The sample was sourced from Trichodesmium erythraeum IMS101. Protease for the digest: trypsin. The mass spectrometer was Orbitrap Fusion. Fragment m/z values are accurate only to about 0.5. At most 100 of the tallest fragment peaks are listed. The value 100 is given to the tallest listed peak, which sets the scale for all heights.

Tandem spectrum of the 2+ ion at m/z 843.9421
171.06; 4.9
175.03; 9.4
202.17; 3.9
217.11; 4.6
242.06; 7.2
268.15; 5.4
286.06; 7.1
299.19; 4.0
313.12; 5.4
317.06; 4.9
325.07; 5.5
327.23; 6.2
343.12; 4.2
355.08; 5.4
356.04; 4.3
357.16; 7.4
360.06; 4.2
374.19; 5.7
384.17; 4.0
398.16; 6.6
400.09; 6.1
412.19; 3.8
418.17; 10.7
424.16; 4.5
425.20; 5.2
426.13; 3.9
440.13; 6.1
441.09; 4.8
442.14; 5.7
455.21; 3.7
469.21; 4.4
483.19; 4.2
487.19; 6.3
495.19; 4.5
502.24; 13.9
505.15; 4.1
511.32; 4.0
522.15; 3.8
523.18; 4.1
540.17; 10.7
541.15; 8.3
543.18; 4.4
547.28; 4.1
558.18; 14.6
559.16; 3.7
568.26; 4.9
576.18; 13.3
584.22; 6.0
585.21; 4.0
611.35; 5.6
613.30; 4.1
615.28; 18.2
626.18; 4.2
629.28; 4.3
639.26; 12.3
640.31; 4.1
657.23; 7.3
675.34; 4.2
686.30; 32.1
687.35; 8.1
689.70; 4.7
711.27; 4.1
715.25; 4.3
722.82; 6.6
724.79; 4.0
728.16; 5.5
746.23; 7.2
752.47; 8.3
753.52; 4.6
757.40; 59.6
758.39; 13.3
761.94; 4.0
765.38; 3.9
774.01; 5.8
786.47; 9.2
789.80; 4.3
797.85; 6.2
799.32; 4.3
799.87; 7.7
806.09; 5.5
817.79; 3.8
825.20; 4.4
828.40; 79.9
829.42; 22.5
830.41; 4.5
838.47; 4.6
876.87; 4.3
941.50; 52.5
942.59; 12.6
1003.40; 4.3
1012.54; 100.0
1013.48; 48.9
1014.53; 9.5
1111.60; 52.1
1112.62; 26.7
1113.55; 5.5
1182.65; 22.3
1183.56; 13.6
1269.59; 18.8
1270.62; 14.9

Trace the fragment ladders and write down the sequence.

Neutral precursor mass: 1685.870 Da, from m/z 843.9421 at charge 2+.

The y-ion series, read from the C-terminus, with a start of 19.018 (water plus a proton):
y1 175.03: +156.01 = R
y3 374.19: +199.16 = a gap consistent with A + K/Q
y4 502.24: +128.05 = K/Q
y5 615.28: +113.04 = L/I
y6 686.30: +71.02 = A
y7 757.40: +71.10 = A
y8 828.40: +71.00 = A
y9 941.50: +113.10 = L/I
y10 1012.54: +71.04 = A
y11 1111.60: +99.06 = V
y12 1182.65: +71.05 = A
y13 1269.59: +86.94 = S
The last y ion falls 417.29 short of MH+, which corresponds to an open gap

Starting from a proton (1.007), the b series reads from the N-terminus:
b ion 202.17: +201.16 = a gap consistent with N + S
b ion 317.06: +114.89 = D
b ion 418.17: +101.11 = T
b ion 505.15: +86.98 = S
b ion 576.18: +71.03 = A
b ion 675.34: +99.16 = V
b ion 746.23: +70.89 = A

Result: [gap 201.16]DTSAVALAAAL(K/Q)[gap 199.16]R, incomplete where a mass is shown. L is written for L/I.

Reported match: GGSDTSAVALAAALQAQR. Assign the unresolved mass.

The gap of 201.16 is GGS, calculated 201.075.
The gap of 199.16 is AQ, calculated 199.096.
Calculated mass 1685.870 Da; observed 1685.870 Da.

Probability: 99%
Annotated peaks: y1 = 175.03; y3 = 374.19; y4 = 502.24; y5 = 615.28; y6 = 686.30; y7 = 757.40; y8 = 828.40; y9 = 941.50; y10 = 1012.54; y11 = 1111.60; y12 = 1182.65; y13 = 1269.59; b3 = 202.17; b4 = 317.06; b5 = 418.17; b6 = 505.15; b7 = 576.18; b8 = 675.34; b9 = 746.23; y2-NH3 = 286.06; y3-NH3 = 357.16; b5-H2O = 400.09; b6-H2O = 487.19; b7-H2O = 558.18; b8-H2O = 657.23; y6 13C = 687.35; y7 13C = 758.39; y8 13C = 829.42; y9 13C = 942.59; y10 13C = 1013.48; y11 13C = 1112.62; y12 13C = 1183.56; y13 13C = 1270.62